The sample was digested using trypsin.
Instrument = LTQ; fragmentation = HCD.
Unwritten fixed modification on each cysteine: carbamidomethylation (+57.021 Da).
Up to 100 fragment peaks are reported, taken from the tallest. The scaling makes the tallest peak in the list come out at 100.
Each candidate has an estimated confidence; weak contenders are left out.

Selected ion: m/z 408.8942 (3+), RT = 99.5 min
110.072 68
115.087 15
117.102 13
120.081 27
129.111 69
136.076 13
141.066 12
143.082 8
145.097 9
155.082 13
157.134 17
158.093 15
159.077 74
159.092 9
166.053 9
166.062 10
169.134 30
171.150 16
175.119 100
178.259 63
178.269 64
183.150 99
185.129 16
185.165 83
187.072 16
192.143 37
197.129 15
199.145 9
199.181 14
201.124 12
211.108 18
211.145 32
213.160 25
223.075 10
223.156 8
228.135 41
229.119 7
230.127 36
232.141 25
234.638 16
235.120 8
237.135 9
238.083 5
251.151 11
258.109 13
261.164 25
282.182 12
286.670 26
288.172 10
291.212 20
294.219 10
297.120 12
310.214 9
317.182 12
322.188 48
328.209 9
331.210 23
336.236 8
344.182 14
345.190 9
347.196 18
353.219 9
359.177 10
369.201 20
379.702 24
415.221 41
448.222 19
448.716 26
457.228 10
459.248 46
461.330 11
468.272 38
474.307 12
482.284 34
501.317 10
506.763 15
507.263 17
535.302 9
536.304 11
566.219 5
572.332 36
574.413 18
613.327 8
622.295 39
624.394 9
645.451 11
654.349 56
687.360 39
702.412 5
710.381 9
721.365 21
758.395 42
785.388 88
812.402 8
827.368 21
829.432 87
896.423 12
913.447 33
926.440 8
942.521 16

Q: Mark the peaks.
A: 175.119 = y1 +R; 232.141 = y2 +G; 331.210 = y3 +V; 468.272 = y4 +H; 234.638 = y4²⁺; 654.349 = y5 +W; 785.388 = y6 +M; 913.447 = y7 +Q; 457.228 = y7²⁺; 506.763 = y8²⁺ +V; 213.160 = b2 +IV; 158.093 = y1-NH3; 896.423 = y7-NH3; 448.716 = y7-NH3²⁺; 294.219 = b3-H2O; 185.165 = a2; 359.177 = VQM internal; 110.072 = immonium H; 159.092 = immonium W; 507.263 = y8²⁺ 13C

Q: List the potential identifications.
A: IVVQMWHVGR (prob. 99%)

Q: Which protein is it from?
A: Glycerol trinitrate reductase protein (nerA, Q2K5Z0), residues 123 to 132.

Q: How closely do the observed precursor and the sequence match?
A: The mass error is +0.8 ppm, as the calculated m/z is 408.8939.

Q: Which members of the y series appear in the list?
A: y1, y2, y3, y4, y5, y6, y7 and y8.